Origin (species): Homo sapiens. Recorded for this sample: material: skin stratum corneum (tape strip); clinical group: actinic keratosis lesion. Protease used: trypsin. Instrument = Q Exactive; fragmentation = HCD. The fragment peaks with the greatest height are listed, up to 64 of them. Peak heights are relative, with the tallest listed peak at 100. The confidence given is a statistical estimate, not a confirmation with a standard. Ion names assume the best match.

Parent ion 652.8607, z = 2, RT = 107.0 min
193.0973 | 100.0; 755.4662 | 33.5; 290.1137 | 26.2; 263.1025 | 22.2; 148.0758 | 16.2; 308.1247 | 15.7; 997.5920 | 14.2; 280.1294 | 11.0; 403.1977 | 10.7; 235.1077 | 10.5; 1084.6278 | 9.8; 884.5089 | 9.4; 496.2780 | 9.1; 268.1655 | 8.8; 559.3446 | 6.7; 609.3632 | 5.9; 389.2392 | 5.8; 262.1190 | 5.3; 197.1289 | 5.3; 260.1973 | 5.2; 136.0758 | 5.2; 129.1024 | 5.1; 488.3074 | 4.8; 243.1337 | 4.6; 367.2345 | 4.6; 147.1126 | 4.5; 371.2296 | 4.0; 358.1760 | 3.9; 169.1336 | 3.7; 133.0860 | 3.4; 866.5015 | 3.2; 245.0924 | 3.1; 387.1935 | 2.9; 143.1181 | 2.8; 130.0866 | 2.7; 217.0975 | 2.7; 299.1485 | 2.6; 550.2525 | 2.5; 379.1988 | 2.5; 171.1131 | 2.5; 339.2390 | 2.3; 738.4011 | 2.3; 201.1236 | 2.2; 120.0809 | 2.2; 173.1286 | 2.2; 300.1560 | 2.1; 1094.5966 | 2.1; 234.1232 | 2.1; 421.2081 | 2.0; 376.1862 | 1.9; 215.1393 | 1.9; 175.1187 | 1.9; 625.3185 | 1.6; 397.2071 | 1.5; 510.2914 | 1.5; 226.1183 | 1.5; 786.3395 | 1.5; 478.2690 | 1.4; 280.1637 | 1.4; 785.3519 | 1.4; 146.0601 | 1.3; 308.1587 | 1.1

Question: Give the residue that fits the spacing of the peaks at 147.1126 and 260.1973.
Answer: The observed gap, 113.0847, agrees with the residue mass of leucine or isoleucine (L/I), 113.0841.

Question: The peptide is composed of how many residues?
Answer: It contains 11 residues.

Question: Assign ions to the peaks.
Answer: 147.1126 is y1 +K; 260.1973 is y2 +L; 389.2392 is y3 +E; 488.3074 is y4 +V; 559.3446 is y5 +A; 755.4662 is y7 +PV; 884.5089 is y8 +E; 997.5920 is y9 +L; 1084.6278 is y10 +S; 308.1247 is b2 +[+57.0215]-YS; 421.2081 is b3 +L; 550.2525 is b4 +E; 129.1024 is y1-H2O; 130.0866 is y1-NH3; 371.2296 is y3-H2O; 866.5015 is y8-H2O; 290.1137 is b2-H2O; 403.1977 is b3-H2O; 193.0973 is a1; 280.1294 is a2; 143.1181 is internal VA-CO; 169.1336 is internal PV-CO; 171.1131 is internal VA; 173.1286 is internal SL-CO; 197.1289 is internal PV; 201.1236 is internal SL; 215.1393 is internal LE-CO; 243.1337 is internal LE; 268.1655 is internal PVA; 300.1560 is internal AVE; 367.2345 is internal PVAV; 397.2071 is internal EPVA; 496.2780 is internal PVAVE; 609.3632 is internal PVAVEL; 136.0758 is immonium Y

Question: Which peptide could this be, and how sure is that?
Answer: [+57.0215]-YSLEPVAVELK 85%; another sequence or form 15%

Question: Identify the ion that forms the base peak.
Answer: m/z 193.0973 is due to a1, that is, the first residue (Y), charge 1+, minus CO.

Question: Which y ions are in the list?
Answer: y1, y2, y3, y4, y5, y7, y8, y9 and y10.